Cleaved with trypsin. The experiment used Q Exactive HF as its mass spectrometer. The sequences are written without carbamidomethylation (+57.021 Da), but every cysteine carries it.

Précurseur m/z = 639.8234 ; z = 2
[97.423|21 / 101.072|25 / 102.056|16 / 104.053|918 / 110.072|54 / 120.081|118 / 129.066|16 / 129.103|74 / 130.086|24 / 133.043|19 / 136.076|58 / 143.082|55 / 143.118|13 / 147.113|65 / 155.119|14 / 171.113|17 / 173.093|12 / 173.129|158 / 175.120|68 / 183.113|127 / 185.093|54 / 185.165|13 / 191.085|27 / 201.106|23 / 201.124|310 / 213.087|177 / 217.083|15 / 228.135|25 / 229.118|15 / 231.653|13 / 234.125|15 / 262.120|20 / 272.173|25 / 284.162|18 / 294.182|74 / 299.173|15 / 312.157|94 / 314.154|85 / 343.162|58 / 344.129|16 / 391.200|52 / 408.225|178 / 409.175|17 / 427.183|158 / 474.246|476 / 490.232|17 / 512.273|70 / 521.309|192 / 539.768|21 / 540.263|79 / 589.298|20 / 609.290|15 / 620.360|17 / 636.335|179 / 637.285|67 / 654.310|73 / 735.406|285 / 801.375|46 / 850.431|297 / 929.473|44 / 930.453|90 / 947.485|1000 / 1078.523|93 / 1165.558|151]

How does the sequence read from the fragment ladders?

In neutral form, the 2+ precursor at m/z 639.8234 has a mass of 1277.632 Da.

y series, read from the C-terminus, starting from water plus a proton (19.018):
y1 147.113: +128.095 = K
y2 294.182: +147.069 = F
y3 408.225: +114.043 = N
y4 521.309: +113.084 = L/I
y5 636.335: +115.026 = D
y6 735.406: +99.071 = V
y7 850.431: +115.025 = D
y8 947.485: +97.054 = P
y9 1078.523: +131.038 = M
y10 1165.558: +87.035 = S
What remains between the final y ion and the whole peptide (MH+)? 113.08 = L/I

ISMPDVDLNFK, calculated mass 1277.633 Da, is the peptide that was matched. Telling L from I takes more than these masses.

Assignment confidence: 99%
Peak labels: 104.053 -> imm M, 120.081 -> imm F, 129.103 -> y(1)-H2O, 130.086 -> y(1)-NH3, 147.113 -> y(1), 173.129 -> a(2), 183.113 -> b(2)-H2O, 185.093 -> int. PD-CO, 201.124 -> b(2), 213.087 -> int. PD, 228.135 -> int. LN, 229.118 -> int. DL, 234.125 -> int. NF-CO, 262.120 -> int. NF, 294.182 -> y(2), 312.157 -> int. PDV, 314.154 -> b(3)-H2O, 343.162 -> int. DLN, 344.129 -> int. MPD, 391.200 -> y(3)-NH3, 408.225 -> y(3), 427.183 -> int. PDVD, 474.246 -> y(8)(2+), 490.232 -> int. DLNF, 521.309 -> y(4), 539.768 -> y(9)(2+), 540.263 -> int. PDVDL, 636.335 -> y(5), 654.310 -> int. PDVDLN, 735.406 -> y(6), 850.431 -> y(7), 929.473 -> y(8)-H2O, 930.453 -> y(8)-NH3, 947.485 -> y(8), 1078.523 -> y(9), 1165.558 -> y(10)